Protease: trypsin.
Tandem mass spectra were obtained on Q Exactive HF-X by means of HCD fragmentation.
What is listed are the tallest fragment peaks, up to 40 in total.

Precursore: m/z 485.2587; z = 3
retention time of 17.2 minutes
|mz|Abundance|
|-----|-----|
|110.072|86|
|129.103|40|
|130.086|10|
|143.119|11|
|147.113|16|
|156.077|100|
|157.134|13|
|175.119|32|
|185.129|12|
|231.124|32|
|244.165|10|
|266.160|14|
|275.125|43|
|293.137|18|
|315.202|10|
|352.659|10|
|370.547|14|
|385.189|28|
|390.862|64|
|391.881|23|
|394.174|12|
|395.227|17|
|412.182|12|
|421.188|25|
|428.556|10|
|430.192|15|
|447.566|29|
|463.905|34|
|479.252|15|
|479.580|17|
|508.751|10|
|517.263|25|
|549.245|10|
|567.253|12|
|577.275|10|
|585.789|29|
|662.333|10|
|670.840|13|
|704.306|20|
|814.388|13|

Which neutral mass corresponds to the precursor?
Mass (neutral) 1452.754 Da, computed as (m/z − 1.00728) × 3.

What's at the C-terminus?
The residue is arginine (R).

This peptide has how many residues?
Its length is 12 residues.

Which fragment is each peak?
* 110.072 = imm H
* 143.119 = a2
* 175.119 = y1
* 244.165 = y3++
* 390.862 = y9+++
* 395.227 = y6++
* 428.556 = y10+++
* 447.566 = y11+++
* 479.252 = p-H2O+++
* 479.580 = p-NH3+++
* 508.751 = y8-NH3++
* 517.263 = y8++
* 577.275 = y9-NH3++
* 585.789 = y9++
* 662.333 = y11-NH3++
* 670.840 = y11++

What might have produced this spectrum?
LGIHEDSTNRRR
Chance of being right: 99%